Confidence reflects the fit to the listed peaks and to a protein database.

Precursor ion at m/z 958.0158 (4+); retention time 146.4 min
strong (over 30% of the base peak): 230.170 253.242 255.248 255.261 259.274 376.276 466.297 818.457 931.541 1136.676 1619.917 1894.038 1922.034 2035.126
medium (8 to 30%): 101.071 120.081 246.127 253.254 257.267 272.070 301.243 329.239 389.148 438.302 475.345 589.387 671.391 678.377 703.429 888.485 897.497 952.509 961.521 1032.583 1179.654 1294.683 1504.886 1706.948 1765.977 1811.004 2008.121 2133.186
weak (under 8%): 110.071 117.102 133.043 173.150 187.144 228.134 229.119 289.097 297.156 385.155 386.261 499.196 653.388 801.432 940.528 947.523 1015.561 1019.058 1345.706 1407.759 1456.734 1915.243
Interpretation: [TMT6plex]-VHPDTK[TMT6plex]PATVDSSQIVQC[Carbamidomethyl]LDFTLDNNVK[TMT6plex] (confident, 99%)
Theoretical neutral mass: 3828.0336 Da; Mass error: +0.1 ppm; Explained intensity: 71%; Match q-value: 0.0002; Protein: Carnitine O-palmitoyltransferase 2 (MGAL_10B052332, A0A8B6EIF1); Taxon: Mytilus galloprovincialis; Neutral mass: 3828.034 Da
Labelled peaks: 101.071 = immonium Q, 110.071 = immonium H, 120.081 = immonium F, 133.043 = immonium C(cam), 228.134 = internal VQ, 229.119 = internal LD, 230.170 = intact tag, 289.097 = internal QC[Carbamidomethyl], 301.243 = a1, 329.239 = b1, 376.276 = y1, 389.148 = internal C[Carbamidomethyl]LD, 438.302 = a2, 466.297 = b2, 475.345 = y2, 589.387 = y3, 671.391 = internal PDTK[TMT6plex], 678.377 = b4, 703.429 = y4, 801.432 = y5-NH3, 818.457 = y5, 888.485 = b13-H2O++, 897.497 = b13++, 931.541 = y6, 952.509 = b14-H2O++, 961.521 = b14++, 1015.561 = y7-NH3, 1032.583 = y7, 1136.676 = b6, 1179.654 = y8, 1294.683 = y9, 1407.759 = y10, 1504.886 = b10, 1619.917 = b11, 1706.948 = b12, 1894.038 = a14, 1922.034 = b14, 2035.126 = b15

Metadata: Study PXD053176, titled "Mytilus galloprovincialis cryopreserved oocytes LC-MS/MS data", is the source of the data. Origin (species): Mytilus galloprovincialis. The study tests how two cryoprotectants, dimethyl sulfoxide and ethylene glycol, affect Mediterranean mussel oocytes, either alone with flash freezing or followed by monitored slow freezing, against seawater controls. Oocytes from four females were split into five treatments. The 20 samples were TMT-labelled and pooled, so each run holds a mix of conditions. Experimental condition: material: oocytes; multiplexed conditions: seawater control, DMSO 1.5 M, ethylene glycol 1.5 M, each cryoprotectant with flash freezing or monitored slow freezing; fraction: 6. Peptides were generated by digestion with trypsin. The spectra were recorded on LTQ Orbitrap Elite.